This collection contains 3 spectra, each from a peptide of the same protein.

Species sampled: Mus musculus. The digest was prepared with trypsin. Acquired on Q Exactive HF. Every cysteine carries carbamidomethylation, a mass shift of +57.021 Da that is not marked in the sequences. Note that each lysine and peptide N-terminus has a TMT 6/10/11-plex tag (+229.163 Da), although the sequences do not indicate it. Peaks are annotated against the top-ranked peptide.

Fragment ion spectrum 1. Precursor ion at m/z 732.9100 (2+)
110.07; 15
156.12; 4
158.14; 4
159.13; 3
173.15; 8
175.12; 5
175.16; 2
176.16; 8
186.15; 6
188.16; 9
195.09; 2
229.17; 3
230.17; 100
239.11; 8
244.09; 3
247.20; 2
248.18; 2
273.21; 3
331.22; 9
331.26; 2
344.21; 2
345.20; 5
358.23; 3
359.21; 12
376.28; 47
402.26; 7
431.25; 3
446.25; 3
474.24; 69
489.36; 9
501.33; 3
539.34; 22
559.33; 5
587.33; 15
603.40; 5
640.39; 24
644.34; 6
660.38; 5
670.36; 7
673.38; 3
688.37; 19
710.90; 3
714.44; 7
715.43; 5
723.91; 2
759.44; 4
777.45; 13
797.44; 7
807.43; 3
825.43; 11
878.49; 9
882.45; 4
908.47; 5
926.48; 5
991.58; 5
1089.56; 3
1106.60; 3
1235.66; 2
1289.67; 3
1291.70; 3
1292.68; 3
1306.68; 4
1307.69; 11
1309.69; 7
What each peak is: y1 376.28; y2 539.34; y3 640.39; y4 777.45; y5 878.49; y6 991.58; y7 1106.60; b1 359.21; b2 474.24; b3 587.33; b4 688.37; b5 825.43; b6 926.48; y4-H2O 759.44; b4-H2O 670.36; b5-H2O 807.43; b6-H2O 908.47; a1 331.22; a2 446.25; a3 559.33; a4 660.38; a5 797.44; prec-H2O++ 723.91; internal TH 239.11; immonium H 110.07; intact tag 230.17
Best hit: EDITHTYK (almost certain)

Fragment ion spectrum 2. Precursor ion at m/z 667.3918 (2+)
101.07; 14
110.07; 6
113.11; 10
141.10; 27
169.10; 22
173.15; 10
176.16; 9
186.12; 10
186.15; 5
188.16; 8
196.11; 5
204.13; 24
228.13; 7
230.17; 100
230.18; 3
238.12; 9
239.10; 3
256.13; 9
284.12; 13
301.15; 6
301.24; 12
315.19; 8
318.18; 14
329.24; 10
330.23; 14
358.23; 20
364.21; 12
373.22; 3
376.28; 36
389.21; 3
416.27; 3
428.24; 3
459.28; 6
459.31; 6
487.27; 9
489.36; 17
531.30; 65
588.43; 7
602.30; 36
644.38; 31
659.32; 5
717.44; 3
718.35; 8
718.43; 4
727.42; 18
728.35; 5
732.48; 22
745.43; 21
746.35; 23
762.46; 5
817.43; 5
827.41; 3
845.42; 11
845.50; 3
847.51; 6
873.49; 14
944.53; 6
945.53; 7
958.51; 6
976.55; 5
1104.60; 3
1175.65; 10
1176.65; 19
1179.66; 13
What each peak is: y1 376.28; y2 489.36; y3 588.43; y5 732.48; y6 847.51; y7 976.55; b1 358.23; b2 487.27; b3 602.30; b4 659.32; b5 746.35; b6 845.42; b7 958.51; b5-H2O 728.35; b6-H2O 827.41; a1 330.23; a2 459.28; a5 718.35; a6 817.43; immonium Q 101.07; intact tag 230.17
Best hit: QEDGSVLK (almost certain)

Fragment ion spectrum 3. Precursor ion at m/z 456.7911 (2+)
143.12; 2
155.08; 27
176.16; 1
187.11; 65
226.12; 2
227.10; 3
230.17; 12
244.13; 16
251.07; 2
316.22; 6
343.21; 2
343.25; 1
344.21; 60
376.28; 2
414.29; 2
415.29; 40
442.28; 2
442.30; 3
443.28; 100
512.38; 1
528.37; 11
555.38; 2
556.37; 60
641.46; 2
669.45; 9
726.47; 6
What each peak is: y2 187.11; y3 244.13; b1 344.21; b2 443.28; b3 556.37; b4 669.45; b5 726.47; y3-H2O 226.12; a1 316.22; a2 415.29; a3 528.37; a4 641.46; internal GP 155.08; intact tag 230.17
Best hit: NVIIGPA (almost certain)

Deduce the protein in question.
Protein-glutamine gamma-glutamyltransferase 2 (Tgm2, P21981).

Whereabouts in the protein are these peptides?
QEDGSVLK (407-414), EDITHTYK (437-444), NVIIGPA (680-686).

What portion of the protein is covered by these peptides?
Out of 686 residues, 23; that is 3%.